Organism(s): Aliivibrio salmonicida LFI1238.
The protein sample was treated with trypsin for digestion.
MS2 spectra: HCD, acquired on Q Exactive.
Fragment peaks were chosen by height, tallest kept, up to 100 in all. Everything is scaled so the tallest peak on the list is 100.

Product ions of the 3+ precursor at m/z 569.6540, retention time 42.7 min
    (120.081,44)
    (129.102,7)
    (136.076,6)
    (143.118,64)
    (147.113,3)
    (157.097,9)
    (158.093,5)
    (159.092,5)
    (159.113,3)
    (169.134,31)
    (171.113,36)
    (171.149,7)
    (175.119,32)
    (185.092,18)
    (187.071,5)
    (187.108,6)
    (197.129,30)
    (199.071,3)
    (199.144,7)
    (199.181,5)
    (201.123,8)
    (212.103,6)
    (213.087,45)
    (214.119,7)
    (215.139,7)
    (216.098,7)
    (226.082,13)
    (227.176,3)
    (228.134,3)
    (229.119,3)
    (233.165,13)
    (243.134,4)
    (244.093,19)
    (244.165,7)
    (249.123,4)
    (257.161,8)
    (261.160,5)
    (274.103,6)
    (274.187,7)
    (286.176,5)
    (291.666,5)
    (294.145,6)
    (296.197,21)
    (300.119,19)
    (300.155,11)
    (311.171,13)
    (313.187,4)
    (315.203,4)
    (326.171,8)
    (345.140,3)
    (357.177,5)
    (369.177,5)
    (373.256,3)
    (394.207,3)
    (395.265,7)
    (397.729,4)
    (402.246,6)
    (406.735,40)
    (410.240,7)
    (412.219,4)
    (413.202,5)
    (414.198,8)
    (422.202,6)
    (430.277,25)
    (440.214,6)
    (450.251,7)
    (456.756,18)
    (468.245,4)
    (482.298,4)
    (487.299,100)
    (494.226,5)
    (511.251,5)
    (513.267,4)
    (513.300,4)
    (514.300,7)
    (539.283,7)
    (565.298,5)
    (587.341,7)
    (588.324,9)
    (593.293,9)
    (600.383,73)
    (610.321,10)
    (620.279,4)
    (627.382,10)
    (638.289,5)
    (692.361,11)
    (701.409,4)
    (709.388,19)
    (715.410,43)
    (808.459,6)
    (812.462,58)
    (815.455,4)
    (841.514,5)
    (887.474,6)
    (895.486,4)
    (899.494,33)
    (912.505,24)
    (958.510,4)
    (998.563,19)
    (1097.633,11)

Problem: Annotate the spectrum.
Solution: 175.12 [y_1 +R], 274.19 [y_2 +V], 373.26 [y_3 +V], 430.28 [y_4 +G], 487.30 [y_5 +G], 600.38 [y_6 +L], 715.41 [y_7 +D], 812.46 [y_8 +P], 406.74 [y_8²⁺], 899.49 [y_9 +S], 450.25 [y_9²⁺], 998.56 [y_10 +V], 1097.63 [y_11 +V], 171.11 [b_2 +GL], 300.16 [b_3 +E], 414.20 [b_4 +N], 511.25 [b_5 +P], 610.32 [b_6 +V], 709.39 [b_7 +V], 808.46 [b_8 +V], 895.49 [b_9 +S], 158.09 [y_1-NH3], 257.16 [y_2-NH3], 397.73 [y_8-H2O²⁺], 494.23 [b_5-NH3], 593.29 [b_6-NH3], 692.36 [b_7-NH3], 143.12 [a_2], 129.10 [GV-CO internal], 157.10 [GV internal], 159.11 [VS-CO internal], 169.13 [PV-CO internal], 171.15 [VV-CO internal], 185.09 [SP internal], 187.11 [VS internal], 197.13 [PV internal], 199.14 [VV internal], 201.12 [DL-CO internal], 212.10 [NP internal], 213.09 [PD internal], 214.12 [GGV internal], 215.14 [LE-CO internal], 216.10 [EN-CO internal], 226.08 [EN-H2O internal], 228.13 [LGG internal], 229.12 [DL internal], 243.13 [LE internal], 244.09 [EN internal], 286.18 [VVS internal], 296.20 [PVV internal], 300.12 [SPD internal], 311.17 [NPV internal], 313.19 [GGVV internal], 326.17 [PDL internal], 357.18 [LEN internal], 395.27 [PVVV internal], 410.24 [NPVV internal], 413.20 [SPDL internal], 440.21 [ENPV internal], 482.30 [PVVVS internal], 539.28 [PDLGGV internal]

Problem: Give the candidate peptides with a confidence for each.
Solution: GLENPVVVSPDLGGVVR, very strong, 99%

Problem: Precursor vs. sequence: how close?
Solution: Calc. m/z 569.6527, error +2.3 ppm.